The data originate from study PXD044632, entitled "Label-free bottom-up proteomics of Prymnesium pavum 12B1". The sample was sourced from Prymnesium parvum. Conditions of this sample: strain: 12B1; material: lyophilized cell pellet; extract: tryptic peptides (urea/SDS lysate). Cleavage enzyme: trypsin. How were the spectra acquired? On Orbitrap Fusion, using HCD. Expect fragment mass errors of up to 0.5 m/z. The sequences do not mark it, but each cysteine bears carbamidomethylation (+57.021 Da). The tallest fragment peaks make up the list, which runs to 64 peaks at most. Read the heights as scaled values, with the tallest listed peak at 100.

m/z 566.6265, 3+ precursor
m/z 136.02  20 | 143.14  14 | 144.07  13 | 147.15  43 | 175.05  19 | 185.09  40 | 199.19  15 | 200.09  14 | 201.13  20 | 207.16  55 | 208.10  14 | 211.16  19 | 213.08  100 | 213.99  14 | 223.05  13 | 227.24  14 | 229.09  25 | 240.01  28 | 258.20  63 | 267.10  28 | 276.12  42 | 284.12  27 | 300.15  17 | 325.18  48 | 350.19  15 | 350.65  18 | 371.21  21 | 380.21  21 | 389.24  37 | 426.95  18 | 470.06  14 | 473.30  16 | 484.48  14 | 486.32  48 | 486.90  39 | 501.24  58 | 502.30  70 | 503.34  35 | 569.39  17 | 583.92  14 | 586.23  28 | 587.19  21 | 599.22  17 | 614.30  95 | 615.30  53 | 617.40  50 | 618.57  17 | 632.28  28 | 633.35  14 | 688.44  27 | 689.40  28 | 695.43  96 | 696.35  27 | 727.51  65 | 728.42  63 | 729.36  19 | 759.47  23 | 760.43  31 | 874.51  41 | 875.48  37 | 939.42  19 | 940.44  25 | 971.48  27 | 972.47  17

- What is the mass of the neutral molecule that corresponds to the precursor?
  Using (m/z − 1.00728) × 3, the mass is 1696.858 Da.

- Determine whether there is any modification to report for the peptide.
  Nope.

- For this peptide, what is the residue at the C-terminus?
  That is lysine (K).

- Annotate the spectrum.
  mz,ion
147.15,y1
276.12,y2
389.24,y3
502.30,y4
617.40,y5
688.44,y6
759.47,y7
380.21,y7²⁺
874.51,y8
971.48,y9
486.32,y9²⁺
501.24,b4
614.30,b5
727.51,b6
939.42,b8
207.16,a2
371.21,y3-H2O or y7-H2O²⁺
618.57,y5+i
972.47,y9+i

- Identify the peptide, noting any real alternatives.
  SFEHLLPDAADLIEK (prob. 0.99)

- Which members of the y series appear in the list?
  y1, y2, y3, y4, y5, y6, y7, y8 and y9.

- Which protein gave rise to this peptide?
  Coatomer subunit beta (AB1Y20_001999, A0AB34JA88), residues 163 to 177.